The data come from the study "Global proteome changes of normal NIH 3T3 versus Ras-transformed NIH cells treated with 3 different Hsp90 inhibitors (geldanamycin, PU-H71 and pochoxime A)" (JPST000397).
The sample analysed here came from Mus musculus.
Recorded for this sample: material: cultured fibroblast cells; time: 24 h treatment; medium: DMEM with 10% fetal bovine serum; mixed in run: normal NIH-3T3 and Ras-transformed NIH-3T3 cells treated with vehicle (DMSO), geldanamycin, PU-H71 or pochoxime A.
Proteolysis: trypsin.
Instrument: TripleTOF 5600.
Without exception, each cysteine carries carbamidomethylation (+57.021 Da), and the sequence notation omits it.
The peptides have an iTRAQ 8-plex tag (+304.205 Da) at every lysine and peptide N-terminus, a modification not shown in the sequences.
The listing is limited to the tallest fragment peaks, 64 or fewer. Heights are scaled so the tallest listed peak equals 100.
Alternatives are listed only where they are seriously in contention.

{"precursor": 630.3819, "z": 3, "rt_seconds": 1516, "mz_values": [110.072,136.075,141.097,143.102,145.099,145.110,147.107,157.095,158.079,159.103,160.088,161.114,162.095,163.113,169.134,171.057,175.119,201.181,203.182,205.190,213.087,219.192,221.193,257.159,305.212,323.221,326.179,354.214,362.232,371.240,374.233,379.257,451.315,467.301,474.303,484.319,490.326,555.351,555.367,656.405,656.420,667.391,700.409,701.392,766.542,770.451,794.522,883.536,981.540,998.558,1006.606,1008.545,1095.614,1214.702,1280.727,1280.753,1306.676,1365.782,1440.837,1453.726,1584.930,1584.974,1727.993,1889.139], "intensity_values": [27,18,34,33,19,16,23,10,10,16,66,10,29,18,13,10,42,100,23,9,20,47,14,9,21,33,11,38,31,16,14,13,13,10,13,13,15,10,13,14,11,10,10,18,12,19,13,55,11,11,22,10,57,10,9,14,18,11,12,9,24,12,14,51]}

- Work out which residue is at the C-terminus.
  Arginine [R].

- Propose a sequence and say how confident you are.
  GKPDLNTALPVR (near certain)

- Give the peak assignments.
  175.119 is y_1 | 257.159 is y_2-17 | 305.212 is intact tag | 354.214 is y_3-17 | 362.232 is b_1 | 371.240 is y_3 | 467.301 is y_4-17 | 484.319 is y_4 | 555.367 is y_5 | 656.405 is y_6 | 766.542 is a_2 | 770.451 is y_7 | 794.522 is b_2 | 883.536 is y_8 | 981.540 is y_9-17 | 998.558 is y_9 | 1006.606 is b_4 | 1095.614 is y_10 | 1889.139 is parent

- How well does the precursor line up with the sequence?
  A theoretical m/z of 630.3858 puts the error at -6.2 ppm.

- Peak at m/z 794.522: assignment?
  The peak at m/z 794.522 is the ion b_2, which here means the first 2 residues (GK), charge 1+.

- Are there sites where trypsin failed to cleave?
  Missed cleavages: none.

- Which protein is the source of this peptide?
  Methyl-CpG-binding domain protein 3 (Mbd3, Q9Z2D8), residues 91 to 102.